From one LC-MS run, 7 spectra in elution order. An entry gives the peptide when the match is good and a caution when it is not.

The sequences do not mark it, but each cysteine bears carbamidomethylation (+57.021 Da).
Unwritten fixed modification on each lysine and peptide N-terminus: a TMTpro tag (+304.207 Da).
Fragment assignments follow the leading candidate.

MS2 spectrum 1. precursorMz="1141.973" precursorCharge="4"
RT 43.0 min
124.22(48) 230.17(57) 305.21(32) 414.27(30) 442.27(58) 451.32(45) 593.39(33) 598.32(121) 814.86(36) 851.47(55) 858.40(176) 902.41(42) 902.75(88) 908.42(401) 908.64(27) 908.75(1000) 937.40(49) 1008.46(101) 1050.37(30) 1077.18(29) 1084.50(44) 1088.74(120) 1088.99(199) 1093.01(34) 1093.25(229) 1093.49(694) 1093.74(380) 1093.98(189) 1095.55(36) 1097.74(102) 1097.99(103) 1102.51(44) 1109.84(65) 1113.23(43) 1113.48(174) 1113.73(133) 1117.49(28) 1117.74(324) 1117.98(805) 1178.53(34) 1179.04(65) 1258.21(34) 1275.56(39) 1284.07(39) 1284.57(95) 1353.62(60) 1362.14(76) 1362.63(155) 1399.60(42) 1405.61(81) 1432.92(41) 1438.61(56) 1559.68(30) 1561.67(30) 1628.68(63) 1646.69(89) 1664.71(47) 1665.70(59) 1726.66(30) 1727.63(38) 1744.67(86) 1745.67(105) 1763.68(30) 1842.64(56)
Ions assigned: 451.32 = y1; 593.39 = y3; 851.47 = y5; 1095.55 = y7; 858.40 = y12^2; 1178.53 = y18^2; 1362.14 = y21^2; 908.42 = y21^3; 442.27 = b1; 1727.63 = b11; 1842.64 = b12; 1353.62 = y21-NH3^2; 1745.67 = y27-NH3^2; 598.32 = b3-H3PO4; 1744.67 = b12-H3PO4; 1726.66 = b26-H2O^2; 414.27 = a1; 1117.49 = precursor-H3PO4^4; 305.21 = whole tag; 908.75 = y21^3 isotope; 1179.04 = y18^2 isotope; 1362.63 = y21^2 isotope
Top hit: HSS(+79.97)PHQS(+79.97)EDEEDPRNGPLEEDGERYDEDEEAAK (moderate, 65%); HS(+79.97)SPHQS(+79.97)EDEEDPRNGPLEEDGERYDEDEEAAK (very weak, 20%)
Localization is not certain.
Source protein: Glycogen [starch] synthase, muscle (GYS1, P13807)

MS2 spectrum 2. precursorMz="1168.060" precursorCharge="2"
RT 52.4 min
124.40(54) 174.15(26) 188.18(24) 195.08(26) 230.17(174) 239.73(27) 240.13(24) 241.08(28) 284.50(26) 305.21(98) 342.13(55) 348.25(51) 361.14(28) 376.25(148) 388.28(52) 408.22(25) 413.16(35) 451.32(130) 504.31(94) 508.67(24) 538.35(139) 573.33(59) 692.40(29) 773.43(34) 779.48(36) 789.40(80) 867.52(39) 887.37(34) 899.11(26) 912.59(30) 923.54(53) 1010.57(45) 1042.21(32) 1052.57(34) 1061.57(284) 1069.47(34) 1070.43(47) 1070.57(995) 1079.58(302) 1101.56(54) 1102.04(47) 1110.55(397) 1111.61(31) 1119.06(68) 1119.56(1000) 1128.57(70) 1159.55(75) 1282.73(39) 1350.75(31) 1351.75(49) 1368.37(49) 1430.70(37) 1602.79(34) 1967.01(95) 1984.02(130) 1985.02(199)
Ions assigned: 451.32 = y1; 538.35 = y2; 779.48 = y4; 923.54 = y6; 1010.57 = y7; 1111.61 = y8; 376.25 = b1; 504.31 = b2; 887.37 = b5; 1350.75 = y11-H3PO4; 1430.70 = y11-H2O; 573.33 = b3-H3PO4; 789.40 = b5-H3PO4; 348.25 = a1; 1119.06 = precursor-H3PO4^2; 305.21 = whole tag; 1351.75 = y11-H3PO4 isotope
Top hit: AQS(+79.97)TDS(+79.97)LGTSGSLQSK (strong, 85%)
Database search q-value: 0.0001

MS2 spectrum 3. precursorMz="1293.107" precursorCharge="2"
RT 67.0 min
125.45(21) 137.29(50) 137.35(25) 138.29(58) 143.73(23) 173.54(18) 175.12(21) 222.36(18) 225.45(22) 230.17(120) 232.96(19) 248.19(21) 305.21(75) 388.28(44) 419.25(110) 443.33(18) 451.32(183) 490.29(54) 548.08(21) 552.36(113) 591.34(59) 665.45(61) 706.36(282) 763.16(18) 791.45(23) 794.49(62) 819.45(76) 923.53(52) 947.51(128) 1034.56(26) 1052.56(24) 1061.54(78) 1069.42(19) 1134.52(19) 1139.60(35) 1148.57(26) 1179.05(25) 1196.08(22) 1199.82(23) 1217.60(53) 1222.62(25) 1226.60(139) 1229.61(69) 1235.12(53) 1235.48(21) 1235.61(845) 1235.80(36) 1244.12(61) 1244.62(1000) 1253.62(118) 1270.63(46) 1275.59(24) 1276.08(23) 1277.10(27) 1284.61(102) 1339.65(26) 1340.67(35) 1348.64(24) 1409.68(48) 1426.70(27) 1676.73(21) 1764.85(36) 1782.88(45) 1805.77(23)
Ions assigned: 451.32 = y1; 552.36 = y2; 665.45 = y3; 794.49 = y4; 923.53 = y5; 1139.60 = y7; 1270.63 = y8; 419.25 = b1; 490.29 = b2; 591.34 = b3; 706.36 = b4; 819.45 = b5; 947.51 = b6; 1061.54 = b7; 1148.57 = b8; 1034.56 = y6-H2O; 1253.62 = y8-NH3; 1339.65 = y9-H3PO4; 1426.70 = y10-H3PO4; 1217.60 = b9-H3PO4; 1348.64 = b10-H3PO4; 791.45 = a5; 1244.12 = precursor-H3PO4^2; 305.21 = whole tag
Top hit: NATDLQNSS(+79.97)MSEEELTK (very strong, 98%)
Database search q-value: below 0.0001
Source protein: Peroxisomal biogenesis factor 19 (PEX19, P40855)

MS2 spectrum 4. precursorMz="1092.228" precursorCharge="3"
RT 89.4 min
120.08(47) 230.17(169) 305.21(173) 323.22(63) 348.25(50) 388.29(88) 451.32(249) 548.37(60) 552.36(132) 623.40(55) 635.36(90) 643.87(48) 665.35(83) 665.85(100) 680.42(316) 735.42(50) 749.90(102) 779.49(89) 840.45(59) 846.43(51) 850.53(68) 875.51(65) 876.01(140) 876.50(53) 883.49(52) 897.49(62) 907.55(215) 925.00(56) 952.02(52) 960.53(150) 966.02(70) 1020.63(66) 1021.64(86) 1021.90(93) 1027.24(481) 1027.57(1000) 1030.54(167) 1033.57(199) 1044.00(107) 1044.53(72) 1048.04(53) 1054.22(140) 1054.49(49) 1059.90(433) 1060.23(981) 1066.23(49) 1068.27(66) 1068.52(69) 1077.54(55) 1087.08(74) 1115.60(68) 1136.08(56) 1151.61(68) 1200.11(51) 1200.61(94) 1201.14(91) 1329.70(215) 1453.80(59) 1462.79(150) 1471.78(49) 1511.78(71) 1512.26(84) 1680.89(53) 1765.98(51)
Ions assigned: 451.32 = y1; 552.36 = y2; 623.40 = y3; 680.42 = y4; 779.49 = y5; 850.53 = y6; 907.55 = y7; 1020.63 = y8; 643.87 = y10^2; 840.45 = y13^2; 960.53 = b6; 635.36 = y10-NH3^2; 875.51 = y15-H3PO4^2; 1030.54 = b7-NH3; 1329.70 = b10-H3PO4; 665.35 = b10-H3PO4^2; 1054.49 = b16-H2O^2; 305.21 = whole tag; 665.85 = b10-H3PO4^2 isotope
Top hit: SVRPTDSNVS(+79.97)PAIS(+79.97)IHEIGAVGATK (strong, 95%)
Source protein: Phosphorylase b kinase regulatory subunit alpha, skeletal muscle isoform (PHKA1, P46020)

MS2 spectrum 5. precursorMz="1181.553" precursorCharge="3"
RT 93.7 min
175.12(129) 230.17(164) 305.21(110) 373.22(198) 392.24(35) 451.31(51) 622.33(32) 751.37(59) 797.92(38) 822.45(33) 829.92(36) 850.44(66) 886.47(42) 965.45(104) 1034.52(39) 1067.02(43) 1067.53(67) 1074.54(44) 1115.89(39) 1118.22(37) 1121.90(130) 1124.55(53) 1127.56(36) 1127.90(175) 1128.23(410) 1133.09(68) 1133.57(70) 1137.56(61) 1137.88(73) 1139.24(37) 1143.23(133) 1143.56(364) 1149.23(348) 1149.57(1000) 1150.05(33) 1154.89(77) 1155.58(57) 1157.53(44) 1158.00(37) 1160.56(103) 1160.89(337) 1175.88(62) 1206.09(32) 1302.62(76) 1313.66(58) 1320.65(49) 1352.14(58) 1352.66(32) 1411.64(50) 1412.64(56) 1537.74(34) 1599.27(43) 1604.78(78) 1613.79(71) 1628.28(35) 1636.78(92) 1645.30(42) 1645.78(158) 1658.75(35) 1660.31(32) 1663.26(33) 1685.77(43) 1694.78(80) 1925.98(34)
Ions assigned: 175.12 = y1; 373.22 = y3; 1411.64 = y12; 392.24 = b1; 622.33 = b3; 751.37 = b4; 850.44 = b5; 829.92 = b9^2; 886.47 = b10^2; 1313.66 = y12-H3PO4; 822.45 = a5; 1175.88 = precursor-NH3^3; 305.21 = whole tag; 1412.64 = y12 isotope
Top hit: STEEVDM(+15.99)KNINMDNDLEVLTSS(+79.97)PTR (moderate, 70%); STEEVDM(+15.99)KNINMDNDLEVLTS(+79.97)SPTR (very weak, 10%); STEEVDM(+15.99)KNINMDNDLEVLT(+79.97)SSPTR (very weak, 10%)
Localization is not certain.
Source protein: Ubiquitin carboxyl-terminal hydrolase 16 (USP16, Q9Y5T5)

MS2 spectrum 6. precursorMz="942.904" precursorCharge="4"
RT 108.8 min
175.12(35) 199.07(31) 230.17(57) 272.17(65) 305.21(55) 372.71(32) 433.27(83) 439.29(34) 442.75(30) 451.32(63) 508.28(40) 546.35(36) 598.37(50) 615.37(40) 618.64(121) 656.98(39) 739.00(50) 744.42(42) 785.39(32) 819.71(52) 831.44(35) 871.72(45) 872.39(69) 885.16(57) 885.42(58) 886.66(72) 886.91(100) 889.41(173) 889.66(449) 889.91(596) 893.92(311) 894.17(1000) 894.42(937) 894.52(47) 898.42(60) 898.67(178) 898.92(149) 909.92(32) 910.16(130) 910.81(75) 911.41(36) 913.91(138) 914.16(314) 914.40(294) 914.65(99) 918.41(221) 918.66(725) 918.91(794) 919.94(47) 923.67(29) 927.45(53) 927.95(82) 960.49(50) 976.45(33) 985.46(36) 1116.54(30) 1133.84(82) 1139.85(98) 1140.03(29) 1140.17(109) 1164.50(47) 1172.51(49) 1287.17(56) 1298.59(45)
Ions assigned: 175.12 = y1; 272.17 = y2; 598.37 = y5; 442.75 = y8^2; 508.28 = y9^2; 927.45 = y15^2; 618.64 = y15^3; 656.98 = y16^3; 739.00 = y18^3; 1172.51 = y19^2; 819.71 = y20^3; 433.27 = b1; 546.35 = b2; 976.45 = y16-NH3^2; 615.37 = b3-H3PO4; 744.42 = b4-H3PO4; 831.44 = b5-H3PO4; 911.41 = b5-H2O; 960.49 = b6-H3PO4; 918.41 = precursor-H3PO4^4; 305.21 = whole tag; 918.66 = precursor-H3PO4^4 isotope; 918.91 = precursor-H3PO4^4 2nd isotope; 927.95 = y15^2 isotope
Top hit: QLS(+79.97)ESES(+79.97)SLEMDDERYFNEMSAQGLRPR (weak, 50%); QLS(+79.97)ESESS(+79.97)LEMDDERYFNEMSAQGLRPR (very weak, 30%)
Localization is not certain.

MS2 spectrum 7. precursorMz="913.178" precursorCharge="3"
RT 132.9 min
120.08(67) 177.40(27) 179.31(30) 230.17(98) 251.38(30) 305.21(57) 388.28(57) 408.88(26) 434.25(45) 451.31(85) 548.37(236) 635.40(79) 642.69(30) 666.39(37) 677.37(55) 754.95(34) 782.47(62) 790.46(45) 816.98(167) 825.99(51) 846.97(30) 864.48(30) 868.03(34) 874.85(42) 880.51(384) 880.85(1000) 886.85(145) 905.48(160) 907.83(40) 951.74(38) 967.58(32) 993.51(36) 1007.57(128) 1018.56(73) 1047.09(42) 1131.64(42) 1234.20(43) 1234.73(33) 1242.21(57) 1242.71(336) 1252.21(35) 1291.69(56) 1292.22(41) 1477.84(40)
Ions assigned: 451.31 = y1; 548.37 = y2; 635.40 = y3; 1007.57 = y7; 434.25 = b1; 677.37 = b4; 790.46 = b5; 905.48 = b6; 1018.56 = b7; 1131.64 = b8; 782.47 = b9^2; 754.95 = y9-H3PO4^2; 868.03 = y11-H3PO4^2; 816.98 = b10-H3PO4^2; 880.51 = precursor-H3PO4^3; 120.08 = immonium F; 305.21 = whole tag; 880.85 = precursor-H3PO4^3 isotope
Top hit: EGSVLDILKS(+79.97)PGFASPK (very strong, 99%)
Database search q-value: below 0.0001
Source protein: Nuclear pore complex protein Nup153 (NUP153, P49790)

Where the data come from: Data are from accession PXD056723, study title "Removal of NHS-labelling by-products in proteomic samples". Species in the dataset: Homo sapiens and Bos taurus. Experimental condition: strain: Expi293; material: cell line tryptic peptides; treatment: pooled quench conditions; extract: phosphopeptide enriched (Zr IMAC); pooled channels: Tris, hydroxylamine, methylamine quench. Digested with trypsin. Spectra were recorded on Orbitrap Ascend using HCD fragmentation.